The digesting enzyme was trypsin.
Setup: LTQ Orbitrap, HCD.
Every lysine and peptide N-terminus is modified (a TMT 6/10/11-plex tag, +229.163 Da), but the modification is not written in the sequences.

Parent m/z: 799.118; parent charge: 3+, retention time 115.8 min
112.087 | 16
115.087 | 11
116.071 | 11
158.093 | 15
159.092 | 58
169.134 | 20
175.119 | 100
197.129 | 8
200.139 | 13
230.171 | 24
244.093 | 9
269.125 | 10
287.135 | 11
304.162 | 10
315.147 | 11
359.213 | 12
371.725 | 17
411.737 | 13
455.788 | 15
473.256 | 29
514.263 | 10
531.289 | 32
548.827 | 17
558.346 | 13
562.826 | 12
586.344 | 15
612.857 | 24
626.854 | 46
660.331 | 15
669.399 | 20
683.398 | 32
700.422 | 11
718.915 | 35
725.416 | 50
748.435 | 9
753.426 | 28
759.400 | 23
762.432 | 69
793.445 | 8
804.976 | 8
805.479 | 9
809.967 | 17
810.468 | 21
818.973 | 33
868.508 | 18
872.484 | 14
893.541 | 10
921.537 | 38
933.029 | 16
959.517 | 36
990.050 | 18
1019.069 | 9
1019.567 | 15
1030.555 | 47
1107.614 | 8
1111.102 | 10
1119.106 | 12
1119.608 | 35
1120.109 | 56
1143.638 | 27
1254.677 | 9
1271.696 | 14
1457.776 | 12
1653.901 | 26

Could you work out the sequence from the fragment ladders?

Precursor m/z = 799.118, charge = 3+, neutral mass = 2394.332 Da.

From the C-terminus, the y series, with water plus one proton (19.018) as its origin:
y1 175.119: +156.101 = R
y2 304.162: +129.043 = E
y4 531.289: +227.127 = a gap, perhaps A + R, or L/I + N, or Q + V
y5 660.331: +129.042 = E
y6 759.400: +99.069 = V
y7 872.484: +113.084 = L/I
y8 959.517: +87.033 = S
y9 1030.555: +71.038 = A
y10 1143.638: +113.083 = L/I
y11 1271.696: +128.058 = Q
y12 1457.776: +186.080 = W
y14 1653.901: +196.125 = a gap, perhaps P + V
Interval from the last y ion to the full peptide (MH+): 741.44 = an unassigned stretch

b ions read from the N-terminal end; the starting point is a proton (1.007):
b1 359.213: +358.206 = E with the terminal +229.16
b2 473.256: +114.043 = N
b3 586.344: +113.088 = L/I

Between the cleavages of b 586.344 and y 1653.901, by the precursor mass: 156.10 = R

The steps fix ENLR<gap 196.125>WQLASLVE<gap 227.127>ER, where a mass stands for residues that they leave open. Each L may be isoleucine.

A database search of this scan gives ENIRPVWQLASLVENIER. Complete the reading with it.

196.125: PV, 196.121 by calculation
227.127: NI, 227.127 by calculation
Peptide mass: 2394.322 Da (calculated).

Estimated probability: 99%
Fragment annotation: 112.09 [imm R-NH3], 158.09 [y1-NH3], 159.09 [imm W], 169.13 [int(PV-CO)], 175.12 [y1], 197.13 [int(PV)], 230.17 [whole tag], 244.09 [int(EN)], 287.14 [y2-NH3], 304.16 [y2], 315.15 [int(WQ)], 359.21 [b1], 371.73 [b4²⁺], 411.74 [b5-NH3²⁺], 473.26 [b2], 514.26 [y4-NH3], 531.29 [y4], 558.35 [a3], 562.83 [b7²⁺], 586.34 [b3], 626.85 [b8²⁺], 660.33 [y5], 683.40 [b9²⁺], 718.92 [b10²⁺], 725.42 [b4-NH3], 753.43 [b11-H2O²⁺], 759.40 [y6], 762.43 [b11²⁺], 793.45 [precursor-NH3³⁺], 809.97 [b12-H2O²⁺], 810.47 [b12-NH3²⁺], 818.97 [b12²⁺], 868.51 [b13²⁺], 872.48 [y7], 921.54 [b6-NH3], 933.03 [b14²⁺], 959.52 [y8], 990.05 [b15²⁺], 1019.07 [y17²⁺], 1019.57 [y17²⁺ isotope], 1030.56 [y9], 1107.61 [b7-NH3], 1143.64 [y10], 1254.68 [y11-NH3], 1271.70 [y11], 1457.78 [y12], 1653.90 [y14]